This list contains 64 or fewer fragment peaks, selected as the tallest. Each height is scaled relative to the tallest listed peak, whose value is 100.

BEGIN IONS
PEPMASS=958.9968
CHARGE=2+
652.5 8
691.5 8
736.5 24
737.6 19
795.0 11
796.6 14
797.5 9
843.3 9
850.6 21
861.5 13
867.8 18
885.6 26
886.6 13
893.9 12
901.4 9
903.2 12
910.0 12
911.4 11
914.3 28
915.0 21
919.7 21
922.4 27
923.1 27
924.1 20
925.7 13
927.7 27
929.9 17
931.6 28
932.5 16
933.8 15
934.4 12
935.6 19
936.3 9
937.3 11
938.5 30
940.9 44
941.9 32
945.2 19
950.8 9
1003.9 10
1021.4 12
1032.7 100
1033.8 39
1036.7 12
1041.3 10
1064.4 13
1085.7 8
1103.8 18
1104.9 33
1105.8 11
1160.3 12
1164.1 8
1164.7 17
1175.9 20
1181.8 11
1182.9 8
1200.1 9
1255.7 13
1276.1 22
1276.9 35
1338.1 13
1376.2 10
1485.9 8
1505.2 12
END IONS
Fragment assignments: 736.5 -> y7; 796.6 -> b9-H2O; 885.6 -> b10; 886.6 -> b10 iso1; 935.6 -> y9; 1032.7 -> y10; 1033.8 -> y10 iso1; 1103.8 -> y11; 1164.7 -> b13-NH3; 1181.8 -> b13; 1182.9 -> b13 iso1
Proposed sequence: ANNAATVTAAPAQPPPPSNK
Estimated confidence: 90%
PTMs: none; Molecular formula: C82H133N25O28; Share of listed intensity explained: 25%; Backbone bonds with an ion: 4 of 19; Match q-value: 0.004; Taxon: Selaginella moellendorffii; Precursor neutral mass: 1915.979 Da; Residues whose order the peaks leave open: A1-A9, A12-Q13, P14-K20

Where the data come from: The sample was taken from Selaginella moellendorffii. Digest: trypsin. Which instrument? Orbitrap Fusion Lumos. Fragment masses are of low resolution, good to about 0.5 m/z.